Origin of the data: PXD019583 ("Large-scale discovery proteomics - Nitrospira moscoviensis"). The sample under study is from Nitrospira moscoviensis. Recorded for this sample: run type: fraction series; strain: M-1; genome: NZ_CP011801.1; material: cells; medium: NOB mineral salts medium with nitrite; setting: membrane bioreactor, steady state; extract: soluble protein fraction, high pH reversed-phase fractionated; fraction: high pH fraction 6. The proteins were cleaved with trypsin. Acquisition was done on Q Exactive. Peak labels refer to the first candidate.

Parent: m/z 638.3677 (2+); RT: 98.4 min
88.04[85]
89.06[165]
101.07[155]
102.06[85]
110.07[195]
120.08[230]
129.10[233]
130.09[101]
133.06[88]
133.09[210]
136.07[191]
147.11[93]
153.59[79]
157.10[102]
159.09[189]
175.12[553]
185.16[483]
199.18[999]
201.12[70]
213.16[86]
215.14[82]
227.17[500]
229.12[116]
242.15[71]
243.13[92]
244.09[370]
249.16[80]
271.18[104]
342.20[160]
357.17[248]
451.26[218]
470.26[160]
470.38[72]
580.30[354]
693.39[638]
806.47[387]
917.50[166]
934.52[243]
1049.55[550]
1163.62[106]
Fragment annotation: y1 175.12 | y3 451.26 | y4 580.30 | y5 693.39 | y6 806.47 | y7 934.52 | y8 1049.55 | b2 227.17 | b3 342.20 | b4 470.26 | y2-NH3 271.18 | y7-NH3 917.50 | a2 199.18 | internal LD-CO 201.12 | internal IE-CO 215.14 | internal LD 229.12 | internal QL 242.15 | internal IE 243.13 | internal DQ 244.09 | internal LDQ 357.17 | D immonium 88.04 | Q immonium 101.07 | E immonium 102.06 | Y immonium 136.07
First choice: LLDQLIEYLR [high, 99%]
PTMs: none | Monoisotopic mass: 1274.7234 Da | Explained intensity: 72% | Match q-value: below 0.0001 | Neutral mass: 1274.721 Da | Order taken from the database: Y8-L9